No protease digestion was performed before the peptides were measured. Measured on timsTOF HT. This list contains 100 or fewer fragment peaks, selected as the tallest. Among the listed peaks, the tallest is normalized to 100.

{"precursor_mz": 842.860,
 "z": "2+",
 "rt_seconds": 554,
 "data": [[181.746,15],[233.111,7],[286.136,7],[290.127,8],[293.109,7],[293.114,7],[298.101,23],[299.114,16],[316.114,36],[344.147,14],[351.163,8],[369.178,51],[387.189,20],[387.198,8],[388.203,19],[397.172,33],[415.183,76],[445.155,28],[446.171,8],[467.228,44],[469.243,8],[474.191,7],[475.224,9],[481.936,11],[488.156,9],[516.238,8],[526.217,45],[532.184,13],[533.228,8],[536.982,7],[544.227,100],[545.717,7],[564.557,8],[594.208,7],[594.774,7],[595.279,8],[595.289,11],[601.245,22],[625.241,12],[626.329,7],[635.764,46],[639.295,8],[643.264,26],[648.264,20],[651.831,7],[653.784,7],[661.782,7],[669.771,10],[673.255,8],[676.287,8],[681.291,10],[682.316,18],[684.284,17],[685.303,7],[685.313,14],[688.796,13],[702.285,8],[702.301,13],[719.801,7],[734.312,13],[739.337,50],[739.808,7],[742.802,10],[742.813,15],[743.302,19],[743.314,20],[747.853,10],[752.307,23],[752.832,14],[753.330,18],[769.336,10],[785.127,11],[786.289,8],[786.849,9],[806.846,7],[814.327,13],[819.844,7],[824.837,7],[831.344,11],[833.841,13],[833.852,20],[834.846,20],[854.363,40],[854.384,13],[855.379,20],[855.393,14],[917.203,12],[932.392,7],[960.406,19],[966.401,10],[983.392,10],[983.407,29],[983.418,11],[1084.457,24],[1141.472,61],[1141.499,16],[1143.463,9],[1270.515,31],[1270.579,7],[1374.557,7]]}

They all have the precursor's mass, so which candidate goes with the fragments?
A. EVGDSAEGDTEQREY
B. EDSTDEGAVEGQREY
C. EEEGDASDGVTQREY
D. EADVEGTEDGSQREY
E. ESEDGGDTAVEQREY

D, sequence EADVEGTEDGSQREY.

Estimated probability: 90%
Explained peaks:
293.114,y2-H2O+
298.101,b3-H2O+
316.114,b3+
344.147,DVE internal
387.189,a4+
397.172,b4-H2O+
415.183,b4+
467.228,y3+
526.217,b5-H2O+
544.227,b5+
595.279,y4+
601.245,b6+
635.764,y11++
676.287,y12-H2O++
682.316,y5+
684.284,b7-H2O+
685.303,y12++
702.301,b7+
739.337,y6+
742.813,y13++
743.302,b14-H2O++
743.314,y13++ iso1
752.307,b14++
769.336,y14-H2O++
831.344,b8+
833.841,precursor-H2O++
854.363,y7+
983.407,y8+
1084.457,y9+
1141.472,y10+
1270.515,y11+
1374.557,b13+